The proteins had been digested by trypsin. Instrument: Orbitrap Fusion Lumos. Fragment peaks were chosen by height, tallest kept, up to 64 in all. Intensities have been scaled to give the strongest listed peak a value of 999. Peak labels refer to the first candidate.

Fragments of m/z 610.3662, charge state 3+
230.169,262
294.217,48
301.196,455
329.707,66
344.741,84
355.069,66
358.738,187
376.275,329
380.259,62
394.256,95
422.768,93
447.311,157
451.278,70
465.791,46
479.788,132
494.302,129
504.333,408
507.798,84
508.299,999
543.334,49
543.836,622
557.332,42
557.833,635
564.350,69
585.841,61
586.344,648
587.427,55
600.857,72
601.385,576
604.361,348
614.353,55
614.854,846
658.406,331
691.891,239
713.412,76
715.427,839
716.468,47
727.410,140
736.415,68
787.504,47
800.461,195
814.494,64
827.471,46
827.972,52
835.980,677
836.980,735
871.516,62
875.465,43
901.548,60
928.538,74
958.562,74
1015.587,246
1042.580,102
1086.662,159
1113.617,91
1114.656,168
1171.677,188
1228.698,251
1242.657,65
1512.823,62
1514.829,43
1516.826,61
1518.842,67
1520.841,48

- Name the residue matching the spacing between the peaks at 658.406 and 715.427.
  The distance between the peaks is 57.021, which fits the residue mass of glycine (G), 57.021.

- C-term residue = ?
  Residue: lysine (K).

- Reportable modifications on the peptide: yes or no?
  Yes, the peptide bears a TMT 6/10/11-plex tag on the N-terminus, a TMT 6/10/11-plex tag on K1 and a TMT 6/10/11-plex tag on K14.

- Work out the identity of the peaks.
  230.169 → tag ion
294.217 → b1++
301.196 → y4++
329.707 → y5++
358.738 → b2++
376.275 → y1+
394.256 → b3++
422.768 → b4++
447.311 → y2+
451.278 → b5++
479.788 → b6++
504.333 → y3+
508.299 → b7++
557.833 → b8++
586.344 → b9++
587.427 → b1+
601.385 → y4+
604.361 → parent-H2O+++
614.854 → b10++
658.406 → y5+
691.891 → b12++
715.427 → y6+
716.468 → b2+
727.410 → b13++
787.504 → b3+
814.494 → y7+
871.516 → y8+
901.548 → b5+
928.538 → y9+
958.562 → b6+
1015.587 → b7+
1042.580 → y11+
1086.662 → a8+
1113.617 → y12+
1114.656 → b8+
1171.677 → b9+
1228.698 → b10+
1242.657 → y13+

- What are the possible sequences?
  [TMT6plex]-K[TMT6plex]EAGGGGVGGPGAK[TMT6plex] - 99%